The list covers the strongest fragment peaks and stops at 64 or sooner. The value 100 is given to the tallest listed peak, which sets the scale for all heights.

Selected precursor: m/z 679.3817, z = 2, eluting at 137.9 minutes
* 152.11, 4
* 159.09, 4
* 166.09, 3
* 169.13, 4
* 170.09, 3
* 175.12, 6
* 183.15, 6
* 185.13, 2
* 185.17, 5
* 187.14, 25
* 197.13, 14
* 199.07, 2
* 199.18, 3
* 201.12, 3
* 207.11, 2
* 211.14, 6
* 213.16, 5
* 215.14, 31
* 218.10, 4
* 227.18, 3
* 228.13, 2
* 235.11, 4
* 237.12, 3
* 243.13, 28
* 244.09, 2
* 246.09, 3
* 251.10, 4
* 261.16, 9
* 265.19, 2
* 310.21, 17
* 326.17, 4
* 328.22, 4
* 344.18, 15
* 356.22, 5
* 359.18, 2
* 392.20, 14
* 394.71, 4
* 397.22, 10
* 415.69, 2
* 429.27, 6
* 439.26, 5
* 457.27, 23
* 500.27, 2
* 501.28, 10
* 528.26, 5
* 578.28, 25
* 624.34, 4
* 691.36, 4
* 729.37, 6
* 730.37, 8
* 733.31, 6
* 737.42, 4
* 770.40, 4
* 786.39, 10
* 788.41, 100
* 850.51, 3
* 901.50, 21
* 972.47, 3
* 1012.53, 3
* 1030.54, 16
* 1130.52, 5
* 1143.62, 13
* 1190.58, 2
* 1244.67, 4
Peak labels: 261.16 = y(3)+, 392.20 = y(4)+, 578.28 = y(5)+, 691.36 = y(6)+, 788.41 = y(7)+, 394.71 = y(7)++, 901.50 = y(8)+, 1030.54 = y(9)+, 1143.62 = y(10)+, 1244.67 = y(11)+, 215.14 = b(2)+, 328.22 = b(3)+, 457.27 = b(4)+, 1012.53 = y(9)-H2O+, 197.13 = b(2)-H2O+, 310.21 = b(3)-H2O+, 187.14 = a(2)+, 429.27 = a(4)+, 183.15 = int(IP-CO), 211.14 = int(IP), 243.13 = int(LE), 246.09 = int(MGG), 326.17 = int(TLE-H2O), 344.18 = int(TLE), 356.22 = int(LEI), 397.22 = int(PIW), 528.26 = int(PIWM), 159.09 = immonium W
Possible sequences:
- LTLEIPIWMGGK, 0.99
Calculated mass: 1356.7475 Da

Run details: organism=Aquifex aeolicus. Sample details: strain: VF5; material: cells; medium: SME mineral medium with thiosulfate under H2/CO2; time: late exponential phase; extract: total protein extract (5% SDS), S-Trap digestion. The peptides come from proteins digested with trypsin. Fragmentation: HCD; instrument: Q Exactive.